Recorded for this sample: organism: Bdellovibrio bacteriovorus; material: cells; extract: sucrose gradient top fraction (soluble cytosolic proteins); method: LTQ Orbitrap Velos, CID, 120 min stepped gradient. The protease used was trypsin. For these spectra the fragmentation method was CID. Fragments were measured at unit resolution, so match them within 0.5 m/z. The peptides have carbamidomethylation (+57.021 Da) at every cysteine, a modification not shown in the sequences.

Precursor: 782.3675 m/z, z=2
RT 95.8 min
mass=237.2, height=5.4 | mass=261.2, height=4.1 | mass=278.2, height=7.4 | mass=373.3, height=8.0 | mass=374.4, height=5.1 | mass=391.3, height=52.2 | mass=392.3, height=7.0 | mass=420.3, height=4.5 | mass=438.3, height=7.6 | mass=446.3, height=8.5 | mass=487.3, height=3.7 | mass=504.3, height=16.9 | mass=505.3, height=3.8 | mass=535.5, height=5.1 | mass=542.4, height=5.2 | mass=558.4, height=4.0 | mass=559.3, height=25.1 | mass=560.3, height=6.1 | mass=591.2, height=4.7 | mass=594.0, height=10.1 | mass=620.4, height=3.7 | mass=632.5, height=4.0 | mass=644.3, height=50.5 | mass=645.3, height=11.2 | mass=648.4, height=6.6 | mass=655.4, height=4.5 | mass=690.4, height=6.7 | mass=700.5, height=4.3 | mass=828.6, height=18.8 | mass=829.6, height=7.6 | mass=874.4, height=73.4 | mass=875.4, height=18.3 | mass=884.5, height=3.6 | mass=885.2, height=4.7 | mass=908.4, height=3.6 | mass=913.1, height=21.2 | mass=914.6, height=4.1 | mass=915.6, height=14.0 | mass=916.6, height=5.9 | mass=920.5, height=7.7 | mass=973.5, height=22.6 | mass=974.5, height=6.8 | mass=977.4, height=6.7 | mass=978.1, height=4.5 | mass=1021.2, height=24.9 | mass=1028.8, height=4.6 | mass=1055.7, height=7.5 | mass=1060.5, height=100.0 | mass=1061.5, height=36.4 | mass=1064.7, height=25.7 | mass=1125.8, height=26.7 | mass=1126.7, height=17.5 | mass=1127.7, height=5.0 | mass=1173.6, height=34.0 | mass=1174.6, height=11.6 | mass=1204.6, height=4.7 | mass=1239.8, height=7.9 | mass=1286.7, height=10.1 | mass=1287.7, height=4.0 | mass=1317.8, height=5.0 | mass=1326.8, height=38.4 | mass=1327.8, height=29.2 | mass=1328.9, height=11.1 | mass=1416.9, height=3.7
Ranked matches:
1. NYLISVDDPNEER: 99%
Mods: none
Elemental formula: C66H102N18O26
Monoisotopic mass: 1562.7213 Da
Mass error: -0.5 ppm
From protein: Phospholipase D family protein (Bd1516, Q6MMV7)
Location: 186-198
Observed mass: 1562.720 Da
Order taken from the database: N1-Y2, P9-R13
Identified fragments: 261.2 b2-NH3 | 278.2 b2 | 373.3 b3-H2O | 391.3 b3 | 392.3 b3 iso1 | 504.3 b4 | 505.3 b4 iso1 | 591.2 b5 | 644.3 y5 | 645.3 y5 iso1 | 690.4 b6 | 874.4 y7 | 875.4 y7 iso1 | 920.5 b8 | 973.5 y8 | 974.5 y8 iso1 | 1060.5 y9 | 1061.5 y9 iso1 | 1173.6 y10 | 1174.6 y10 iso1 | 1286.7 y11 | 1287.7 y11 iso1